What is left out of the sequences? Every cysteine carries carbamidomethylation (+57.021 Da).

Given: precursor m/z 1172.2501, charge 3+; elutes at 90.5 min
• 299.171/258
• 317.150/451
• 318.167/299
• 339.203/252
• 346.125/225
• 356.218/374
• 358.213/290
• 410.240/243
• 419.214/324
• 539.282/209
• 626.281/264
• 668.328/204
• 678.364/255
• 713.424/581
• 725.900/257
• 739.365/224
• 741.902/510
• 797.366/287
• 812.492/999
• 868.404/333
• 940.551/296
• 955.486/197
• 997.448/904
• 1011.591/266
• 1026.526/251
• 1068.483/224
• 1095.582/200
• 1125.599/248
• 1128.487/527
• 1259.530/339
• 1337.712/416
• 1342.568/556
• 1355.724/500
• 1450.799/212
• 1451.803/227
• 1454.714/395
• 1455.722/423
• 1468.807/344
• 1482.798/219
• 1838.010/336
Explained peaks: 318.167: y3, 419.214: y4, 356.218: b3, 713.424: b6, 812.492: b7, 940.551: b8, 1011.591: b9, 1355.724: b12, 1468.807: b13, 1838.010: b17, 1337.712: b12-H2O, 1450.799: b13-H2O, 299.171: int(VQA), 339.203: int(PAAV), 358.213: int(PFL), 410.240: int(PAAVA), 539.282: int(PAAVAE), 1451.803: b13-H2O M+1
Proposed peptide: LLEPFLVQADQTILGQAPAAVAEEEAEMMTLGE
ID confidence: 0.90
Molecular formula: C154H248N36O53S2 | Intensity explained: 46% | Bonds covered: 10 of 32 | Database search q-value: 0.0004 | Protein: Slr0146 protein (slr0146, P74445) | Taxon: Synechocystis sp.

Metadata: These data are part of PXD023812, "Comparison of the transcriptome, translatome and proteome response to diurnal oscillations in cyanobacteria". This one is from Synechocystis sp. PCC 6803 substr. GT-I. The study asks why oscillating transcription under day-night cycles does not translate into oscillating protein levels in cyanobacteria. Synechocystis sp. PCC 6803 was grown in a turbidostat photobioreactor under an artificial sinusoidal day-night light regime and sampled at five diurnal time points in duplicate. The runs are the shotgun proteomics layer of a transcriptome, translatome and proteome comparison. Experimental condition: strain: PCC 6803 substrain GT-I; material: cells; medium: BG-11; setting: turbidostat photobioreactor, artificial day-night light regime, 7% CO2. The proteins were cleaved with trypsin. Spectra were acquired by HCD fragmentation; the instrument was Q Exactive HF.